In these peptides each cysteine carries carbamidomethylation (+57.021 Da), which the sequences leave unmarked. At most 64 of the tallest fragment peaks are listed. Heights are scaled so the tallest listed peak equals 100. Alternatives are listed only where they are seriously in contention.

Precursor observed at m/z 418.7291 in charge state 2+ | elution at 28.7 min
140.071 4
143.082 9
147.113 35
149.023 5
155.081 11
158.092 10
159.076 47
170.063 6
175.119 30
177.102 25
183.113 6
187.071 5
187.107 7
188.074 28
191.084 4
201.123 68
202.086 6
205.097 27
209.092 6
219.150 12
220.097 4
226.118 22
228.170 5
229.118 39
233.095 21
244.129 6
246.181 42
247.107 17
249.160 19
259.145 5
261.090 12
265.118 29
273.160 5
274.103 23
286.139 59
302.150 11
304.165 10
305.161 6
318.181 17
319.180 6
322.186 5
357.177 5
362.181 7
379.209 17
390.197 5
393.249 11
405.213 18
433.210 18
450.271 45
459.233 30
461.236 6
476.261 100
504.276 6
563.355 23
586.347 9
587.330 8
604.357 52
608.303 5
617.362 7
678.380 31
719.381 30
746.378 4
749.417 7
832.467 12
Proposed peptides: {"SADIGFVK": "99%"}
Elemental formula: C38H61N9O12
Theoretical neutral mass: 835.4440 Da
Precursor error: -0.4 ppm
Bond coverage: 7 of 7
Taxon: Madurella mycetomatis
Measured neutral mass: 835.444 Da
Residues the ladder does not order: none
Peak assignments:
m/z 147.113: y1
m/z 159.076: b2
m/z 228.170: y2-H2O
m/z 246.181: y2
m/z 274.103: b3
m/z 286.139: internal DIG
m/z 304.165: internal GFV
m/z 318.181: internal IGF
m/z 357.177: internal ADIG
m/z 393.249: y3
m/z 433.210: internal DIGF
m/z 450.271: y4
m/z 563.355: y5
m/z 678.380: y6
m/z 749.417: y7

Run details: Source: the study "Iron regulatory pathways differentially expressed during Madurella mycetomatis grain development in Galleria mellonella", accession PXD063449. Sample species: Madurella mycetomatis. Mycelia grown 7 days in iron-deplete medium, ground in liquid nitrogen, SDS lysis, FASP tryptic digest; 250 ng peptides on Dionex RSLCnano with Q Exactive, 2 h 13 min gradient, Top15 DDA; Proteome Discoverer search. Recorded for this sample: strain: MM55; material: mycelia; treatment: iron limitation; time: 7 days; medium: iron-deplete yeast nitrogen base with glucose and glutamine, pH 6.5; extract: SDS lysate, FASP tryptic digest. The peptides come from proteins digested with trypsin. Mass spectrometer Q Exactive, fragmentation HCD.